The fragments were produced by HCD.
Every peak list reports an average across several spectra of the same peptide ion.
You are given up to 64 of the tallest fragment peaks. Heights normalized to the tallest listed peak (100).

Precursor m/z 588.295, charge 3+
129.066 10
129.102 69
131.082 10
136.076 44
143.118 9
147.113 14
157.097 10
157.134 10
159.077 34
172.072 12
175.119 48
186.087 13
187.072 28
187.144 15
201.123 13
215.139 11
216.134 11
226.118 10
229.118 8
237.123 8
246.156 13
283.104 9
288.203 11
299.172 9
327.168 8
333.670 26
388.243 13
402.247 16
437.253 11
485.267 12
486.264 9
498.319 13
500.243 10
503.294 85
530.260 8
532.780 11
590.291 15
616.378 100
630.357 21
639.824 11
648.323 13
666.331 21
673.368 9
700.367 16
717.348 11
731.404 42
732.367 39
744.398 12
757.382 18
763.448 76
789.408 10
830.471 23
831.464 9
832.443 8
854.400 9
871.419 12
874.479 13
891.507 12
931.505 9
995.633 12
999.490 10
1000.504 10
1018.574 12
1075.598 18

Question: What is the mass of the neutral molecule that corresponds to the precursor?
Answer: With 1.00728 as the proton mass, (m/z − 1.00728) × 3 = 1761.863 Da.

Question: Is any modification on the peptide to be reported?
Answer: Yes, the peptide carries deamidation on N11 and deamidation on N13.

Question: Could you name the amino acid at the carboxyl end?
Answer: Arginine, written R.

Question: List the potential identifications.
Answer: DALGQVDIVAN[+0.9840]YN[+0.9840]GRR
Confidence: 0.99
Other contenders: none

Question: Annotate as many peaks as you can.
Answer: y1 = 175.119 | y3 = 388.243 | y5 = 666.331 | y5²⁺ = 333.670 | y9²⁺ = 532.780 | y10²⁺ = 590.291 | y11²⁺ = 639.824 | y13²⁺ = 732.367 | b2 = 187.072 | a2 = 159.077 | internal LGQ = 299.172 | immonium Y = 136.076

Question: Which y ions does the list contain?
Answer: y1, y3, y5, y9, y10, y11 and y13.

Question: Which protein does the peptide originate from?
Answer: 2-isopropylmalate synthase (leuA, P09151), residues 459 to 474.

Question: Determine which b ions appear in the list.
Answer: b2.